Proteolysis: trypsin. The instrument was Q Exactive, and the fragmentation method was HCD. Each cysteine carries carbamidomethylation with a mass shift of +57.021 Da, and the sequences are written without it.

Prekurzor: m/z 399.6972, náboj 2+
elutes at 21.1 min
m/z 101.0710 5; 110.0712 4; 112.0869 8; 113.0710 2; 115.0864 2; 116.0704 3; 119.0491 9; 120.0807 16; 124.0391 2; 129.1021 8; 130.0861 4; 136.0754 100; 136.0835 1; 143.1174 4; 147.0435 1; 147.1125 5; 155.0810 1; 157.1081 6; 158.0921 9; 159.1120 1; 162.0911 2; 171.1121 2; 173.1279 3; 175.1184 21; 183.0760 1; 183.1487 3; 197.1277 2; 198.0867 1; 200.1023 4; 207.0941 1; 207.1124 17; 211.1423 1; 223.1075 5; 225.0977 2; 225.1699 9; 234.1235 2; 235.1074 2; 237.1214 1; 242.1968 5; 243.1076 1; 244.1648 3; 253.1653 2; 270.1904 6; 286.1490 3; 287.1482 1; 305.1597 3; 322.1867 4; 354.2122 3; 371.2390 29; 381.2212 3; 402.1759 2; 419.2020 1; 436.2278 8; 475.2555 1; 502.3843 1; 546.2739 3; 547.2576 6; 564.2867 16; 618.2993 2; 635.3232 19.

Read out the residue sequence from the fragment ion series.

The precursor sits at m/z 399.6972 with charge 2+, so the neutral mass is 797.380 Da.

We read the y series from the C-terminus, starting from water plus a proton (19.018):
y1 175.1184: +156.1006 = R
y2 322.1867: +147.0683 = F
y 436.2278: +114.0411 = maybe N, or G + G
y 564.2867: +128.0589 = Q
Step from the last y ion to MH+: 234.10 = a gap consistent with A + Y, or F + S, or H + P

Partial sequence: [234.10]Q[114.0411]FR.

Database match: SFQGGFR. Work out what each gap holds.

234.10: SF, 234.100 by calculation
114.0411: GG, 114.043 by calculation
The peptide's calculated mass is 797.382 Da.

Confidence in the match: 0.95
Peak annotations: y1 = 175.1184; y2 = 322.1867; y4 = 436.2278; y5 = 564.2867; b2 = 235.1074; y1-H2O = 157.1081; y1-NH3 = 158.0921; y2-NH3 = 305.1597; y4-NH3 = 419.2020; y5-NH3 = 547.2576; b4-H2O = 402.1759; a2 = 207.1124; QGG internal = 243.1076; Q immonium = 101.0710; R-NH3 immonium = 112.0869; F immonium = 120.0807